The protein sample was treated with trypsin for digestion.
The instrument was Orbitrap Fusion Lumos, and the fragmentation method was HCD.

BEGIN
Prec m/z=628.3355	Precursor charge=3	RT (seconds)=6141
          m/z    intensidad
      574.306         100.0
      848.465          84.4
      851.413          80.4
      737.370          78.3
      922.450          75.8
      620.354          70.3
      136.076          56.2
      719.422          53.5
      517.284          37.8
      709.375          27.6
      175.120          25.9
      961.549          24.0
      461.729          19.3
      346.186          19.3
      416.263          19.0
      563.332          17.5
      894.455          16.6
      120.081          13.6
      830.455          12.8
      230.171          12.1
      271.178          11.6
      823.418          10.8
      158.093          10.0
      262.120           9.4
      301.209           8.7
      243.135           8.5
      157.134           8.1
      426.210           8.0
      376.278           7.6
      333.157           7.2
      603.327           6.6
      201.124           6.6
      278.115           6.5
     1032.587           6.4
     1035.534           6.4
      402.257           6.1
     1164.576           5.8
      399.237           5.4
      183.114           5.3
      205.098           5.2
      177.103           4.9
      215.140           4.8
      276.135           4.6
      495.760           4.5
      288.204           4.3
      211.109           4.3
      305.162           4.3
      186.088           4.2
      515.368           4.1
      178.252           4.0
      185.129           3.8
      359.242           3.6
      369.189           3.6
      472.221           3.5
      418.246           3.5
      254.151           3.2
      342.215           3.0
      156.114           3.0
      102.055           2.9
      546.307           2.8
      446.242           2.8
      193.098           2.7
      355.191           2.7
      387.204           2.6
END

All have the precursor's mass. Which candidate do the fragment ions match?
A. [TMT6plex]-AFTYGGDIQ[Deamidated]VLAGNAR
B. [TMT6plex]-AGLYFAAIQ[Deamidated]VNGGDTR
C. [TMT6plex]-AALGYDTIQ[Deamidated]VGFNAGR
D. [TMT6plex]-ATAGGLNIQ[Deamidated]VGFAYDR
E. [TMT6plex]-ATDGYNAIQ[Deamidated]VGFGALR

E, which is [TMT6plex]-ATDGYNAIQ[Deamidated]VGFGALR. Counting the matched b and y ions gives 2 for A, 2 for B, 2 for C, 3 for D and 19 for E.

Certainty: 99%
Assignments: 120.081 (imm. F), 136.076 (imm. Y), 157.134 (internal-AI-CO), 158.093 (y1-NH3), 175.120 (y1), 177.103 (internal-GF-CO), 185.129 (internal-AI), 186.088 (internal-NA), 205.098 (internal-GF), 215.140 (internal-IQ[Deamidated]-CO), 230.171 (intact tag), 243.135 (internal-IQ[Deamidated]), 262.120 (internal-GFG), 271.178 (y2-NH3), 276.135 (internal-FGA), 278.115 (internal-YN), 288.204 (y2), 301.209 (b1), 333.157 (internal-GFGA), 342.215 (y3-NH3), 359.242 (y3), 399.237 (y4-NH3), 402.257 (b2), 416.263 (y4), 517.284 (b3), 546.307 (y5-NH3), 563.332 (y5), 574.306 (b4), 603.327 (y6-NH3), 620.354 (y6), 709.375 (a5), 719.422 (y7), 737.370 (b5), 823.418 (a6), 848.465 (y8), 851.413 (b6), 894.455 (a7), 922.450 (b7), 961.549 (y9), 1032.587 (y10), 1035.534 (b8), 1164.576 (b9)